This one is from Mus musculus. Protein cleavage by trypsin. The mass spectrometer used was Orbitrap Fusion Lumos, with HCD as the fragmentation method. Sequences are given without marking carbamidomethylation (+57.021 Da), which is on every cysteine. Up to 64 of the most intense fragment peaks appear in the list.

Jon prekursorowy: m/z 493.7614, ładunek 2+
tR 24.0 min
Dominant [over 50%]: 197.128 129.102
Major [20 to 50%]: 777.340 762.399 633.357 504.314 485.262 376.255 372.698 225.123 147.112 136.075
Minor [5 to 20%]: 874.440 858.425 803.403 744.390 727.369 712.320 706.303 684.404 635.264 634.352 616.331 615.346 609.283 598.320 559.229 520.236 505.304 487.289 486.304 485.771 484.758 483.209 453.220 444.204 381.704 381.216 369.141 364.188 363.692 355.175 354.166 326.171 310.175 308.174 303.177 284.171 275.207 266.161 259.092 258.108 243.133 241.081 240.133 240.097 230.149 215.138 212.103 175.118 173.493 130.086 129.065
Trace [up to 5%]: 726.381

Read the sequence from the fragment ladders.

With a charge of 2+, the precursor at m/z 493.7614 amounts to 985.508 Da as a neutral molecule.

y ions: C-terminus first, starting mass water plus a proton (19.018):
y1 147.112: +128.094 = K
y2 275.207: +128.095 = K
y3 376.255: +101.048 = T
y4 504.314: +128.059 = Q
y5 633.357: +129.043 = E
y6 762.399: +129.042 = E
Last y -> MH+ (whole peptide): 224.12 = a gap of unknown composition

b ladder as read from the N-terminus, with a proton (1.007) as the base:
b ion 225.123: +224.116 = a gap of unknown composition
b ion 354.166: +129.043 = E
b ion 483.209: +129.043 = E
b ion 712.320: +229.111 = maybe Q + T; order not shown
Subtract the last b ion from the whole peptide (MH+, less water): 256.18 = a mass that would fit K + K

These steps get as far as (224.116 Da)EEQTKK, leaving the gaps open.

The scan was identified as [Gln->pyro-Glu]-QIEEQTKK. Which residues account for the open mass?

224.116 = [Gln->pyro-Glu]-QI (calculated 224.116)
Total: 985.508 Da calculated, 985.508 Da from the precursor.

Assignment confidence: confident
Labelled peaks: [(197.13, "a2"), (129.10, "y1-H2O"), (147.11, "y1"), (633.36, "y5"), (372.70, "y6-H2O^2"), (762.40, "y6"), (225.12, "b2"), (376.26, "y3"), (504.31, "y4"), (275.21, "y2"), (130.09, "y1-NH3"), (259.09, "internal-EE"), (215.14, "internal-IE-CO"), (484.76, "p-H2O^2"), (354.17, "b3"), (241.08, "internal-EE-H2O"), (744.39, "y6-H2O"), (487.29, "y4-NH3"), (230.15, "internal-TK"), (615.35, "y5-H2O"), (240.10, "internal-EQ-H2O"), (243.13, "internal-IE"), (381.70, "y6^2"), (486.30, "y4-H2O"), (616.33, "y5-NH3"), (308.17, "y5-H2O^2"), (483.21, "b4"), (712.32, "b6"), (326.17, "a3"), (258.11, "internal-EQ")]